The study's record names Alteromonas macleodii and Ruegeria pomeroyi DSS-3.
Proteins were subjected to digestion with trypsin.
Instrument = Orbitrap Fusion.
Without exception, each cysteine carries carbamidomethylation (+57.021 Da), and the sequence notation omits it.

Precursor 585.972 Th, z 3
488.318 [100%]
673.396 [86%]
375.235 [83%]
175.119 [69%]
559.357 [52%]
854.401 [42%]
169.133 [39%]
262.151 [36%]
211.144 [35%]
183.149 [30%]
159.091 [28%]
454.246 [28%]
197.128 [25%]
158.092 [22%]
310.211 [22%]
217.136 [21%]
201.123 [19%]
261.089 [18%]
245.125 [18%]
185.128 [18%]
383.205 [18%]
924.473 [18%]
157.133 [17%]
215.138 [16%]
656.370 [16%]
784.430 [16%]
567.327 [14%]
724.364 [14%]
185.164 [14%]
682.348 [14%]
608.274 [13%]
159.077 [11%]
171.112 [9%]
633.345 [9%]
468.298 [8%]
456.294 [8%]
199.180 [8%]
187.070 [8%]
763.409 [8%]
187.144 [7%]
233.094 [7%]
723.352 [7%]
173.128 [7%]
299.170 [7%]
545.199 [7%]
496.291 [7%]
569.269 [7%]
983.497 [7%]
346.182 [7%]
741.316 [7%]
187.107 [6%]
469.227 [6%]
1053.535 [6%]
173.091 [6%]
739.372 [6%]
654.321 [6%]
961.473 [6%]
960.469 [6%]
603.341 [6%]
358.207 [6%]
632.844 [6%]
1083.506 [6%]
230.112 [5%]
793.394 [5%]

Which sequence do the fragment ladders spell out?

The neutral mass calculated from the precursor m/z 585.972 and charge 3+ is 1754.894 Da.

y series from the C-terminal end, starting value H2O + H+ (19.018):
y1 175.119: +156.101 = R
y2 262.151: +87.032 = S
y3 375.235: +113.084 = L/I
y4 488.318: +113.083 = L/I
y5 559.357: +71.039 = A
y6 673.396: +114.039 = N
Gap from the last y ion to MH+: 1082.51 = a gap of unknown composition

For the b series, read from the N-terminus and start from a proton (1.007):
b2 211.144: +210.137 = perhaps L/I + P (order unknown)
b3 310.211: +99.067 = V
b4 496.291: +186.080 = W
b5 567.327: +71.036 = A
b6 682.348: +115.021 = D
b7 739.372: +57.024 = G
b8 854.401: +115.029 = D
b10 1083.506: +229.105 = perhaps Q + T (order unknown)

Result: (210.137 Da)VWADGD(229.105 Da)NALLSR, incomplete where a mass is shown. Each L may be isoleucine.

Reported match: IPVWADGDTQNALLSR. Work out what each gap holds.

- IP: calculated 210.137, observed 210.137
- TQ: calculated 229.106, observed 229.105
Calculated mass 1754.895 Da; observed 1754.894 Da.

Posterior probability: 98%
Annotated peaks:
488.32	y4
673.40	y6
375.24	y3
175.12	y1
559.36	y5
854.40	b8
169.13	int(PV-CO)
262.15	y2
211.14	b2
183.15	a2
159.09	imm. W
454.25	int(PVWA)
197.13	int(PV)
158.09	y1-NH3
310.21	b3
201.12	int(LS)
245.13	y2-NH3
185.13	int(AL)
383.21	int(PVW)
157.13	int(AL-CO)
656.37	y6-NH3
784.43	y7-NH3
567.33	b5
682.35	b6
159.08	int(AD-CO)
468.30	a4
187.07	int(AD)
173.13	int(LS-CO)
299.17	int(NAL)
496.29	b4
569.27	int(PVWAD)
739.37	b7
358.21	y3-NH3
1083.51	b10
230.11	int(TQ)